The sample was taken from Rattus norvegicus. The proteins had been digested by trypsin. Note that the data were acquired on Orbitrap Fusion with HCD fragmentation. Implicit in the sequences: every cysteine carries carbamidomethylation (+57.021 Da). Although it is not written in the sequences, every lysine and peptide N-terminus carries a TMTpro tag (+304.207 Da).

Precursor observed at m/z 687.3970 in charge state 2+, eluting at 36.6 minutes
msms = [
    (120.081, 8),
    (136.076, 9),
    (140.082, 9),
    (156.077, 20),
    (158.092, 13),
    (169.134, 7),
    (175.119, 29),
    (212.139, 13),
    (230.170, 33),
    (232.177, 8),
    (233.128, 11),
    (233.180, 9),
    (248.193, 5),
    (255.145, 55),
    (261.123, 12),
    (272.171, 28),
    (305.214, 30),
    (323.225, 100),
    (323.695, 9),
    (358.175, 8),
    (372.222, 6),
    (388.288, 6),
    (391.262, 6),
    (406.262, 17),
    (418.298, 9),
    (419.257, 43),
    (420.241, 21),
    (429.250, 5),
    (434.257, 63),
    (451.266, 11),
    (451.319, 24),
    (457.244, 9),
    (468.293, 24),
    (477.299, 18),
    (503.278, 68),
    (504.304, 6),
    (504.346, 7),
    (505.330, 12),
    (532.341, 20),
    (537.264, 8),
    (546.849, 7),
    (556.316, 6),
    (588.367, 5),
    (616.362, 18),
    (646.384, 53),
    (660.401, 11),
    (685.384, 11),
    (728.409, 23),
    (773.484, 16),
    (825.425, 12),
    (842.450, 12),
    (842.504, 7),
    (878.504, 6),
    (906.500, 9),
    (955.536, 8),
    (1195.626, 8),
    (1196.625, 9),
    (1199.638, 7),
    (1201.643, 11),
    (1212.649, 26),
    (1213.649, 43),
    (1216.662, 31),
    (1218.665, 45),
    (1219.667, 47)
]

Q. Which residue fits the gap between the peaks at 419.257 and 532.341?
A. That is a gap of 113.084, so it matches leucine or isoleucine (L/I) (residue mass 113.084).

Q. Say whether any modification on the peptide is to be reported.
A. No, none to report.

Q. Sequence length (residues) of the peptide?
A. A total of 9 residues.

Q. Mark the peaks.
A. y1 +R (175.119); y2 +P (272.171); y4 +PV (468.293); y6 +PY (728.409); y7 +N (842.450); y8 +I (955.536); b1 +N (419.257); b2 +I (532.341); b3 +N (646.384); b5 +PY (906.500); y1-NH3 (158.092); y2-NH3 (255.145); y4-NH3 (451.266); y7-NH3 (825.425); a1 (391.262); a2 (504.346); a5 (878.504); int PYP (358.175); int PYPV (457.244); immonium Y (136.076); whole tag (305.214)

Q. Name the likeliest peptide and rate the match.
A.
#1 NINPYPVPR (99%)

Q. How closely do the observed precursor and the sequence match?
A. The error is +0.5 ppm relative to the theoretical m/z of 687.3967.

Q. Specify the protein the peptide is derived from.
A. Evolutionarily conserved signaling intermediate in Toll pathway, mitochondrial (Ecsit, Q5XIC2), residues 208 to 216.

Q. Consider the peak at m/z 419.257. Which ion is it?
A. At m/z 419.257: b1, corresponding to the first residue (N), charge 1+.

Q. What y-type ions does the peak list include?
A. y1, y2, y4, y6, y7 and y8.